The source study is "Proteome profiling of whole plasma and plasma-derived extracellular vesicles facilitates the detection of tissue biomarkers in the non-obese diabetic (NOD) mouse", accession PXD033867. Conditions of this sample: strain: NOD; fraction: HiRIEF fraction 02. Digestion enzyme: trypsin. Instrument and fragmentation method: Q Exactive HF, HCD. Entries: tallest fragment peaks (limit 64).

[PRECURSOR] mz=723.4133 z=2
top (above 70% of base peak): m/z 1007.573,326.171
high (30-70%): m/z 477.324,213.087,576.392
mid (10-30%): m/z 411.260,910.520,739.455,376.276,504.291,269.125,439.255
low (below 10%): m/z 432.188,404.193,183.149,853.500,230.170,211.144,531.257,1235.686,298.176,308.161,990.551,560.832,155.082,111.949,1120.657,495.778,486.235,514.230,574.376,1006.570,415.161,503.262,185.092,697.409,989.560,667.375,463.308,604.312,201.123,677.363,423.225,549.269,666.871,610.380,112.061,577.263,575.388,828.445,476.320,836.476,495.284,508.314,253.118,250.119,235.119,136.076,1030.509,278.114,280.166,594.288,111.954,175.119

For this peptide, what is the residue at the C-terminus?
Residue: lysine (K).

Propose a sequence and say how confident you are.
LPDLPGNYVTK(+229.16) [0.99]

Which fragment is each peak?
1007.573 y7 | 326.171 b3 | 477.324 y2 | 213.087 int PD | 576.392 y3 | 411.260 a4 | 910.520 y6 | 739.455 y4 | 376.276 y1 | 504.291 y7 2+ | 269.125 int PGN | 439.255 b4 | 432.188 int PGNY | 183.149 a2 | 853.500 y5 | 230.170 intact tag | 211.144 b2 | 531.257 int PGNYV | 1235.686 y9 | 298.176 a3 | 308.161 b3-H2O | 990.551 y7-NH3 | 560.832 y8 2+ | 155.082 int PG | 1120.657 y8 | 495.778 y7-NH3 2+ | 185.092 int PD-CO | 989.560 y7-H2O | 667.375 y10 2+ 13C | 201.123 int VT | 423.225 int PDLP | 666.871 y10 2+ | 836.476 y5-NH3 | 495.284 y7-H2O 2+ | 250.119 int NY-CO | 136.076 Y immonium | 278.114 int NY | 594.288 int PDLPGN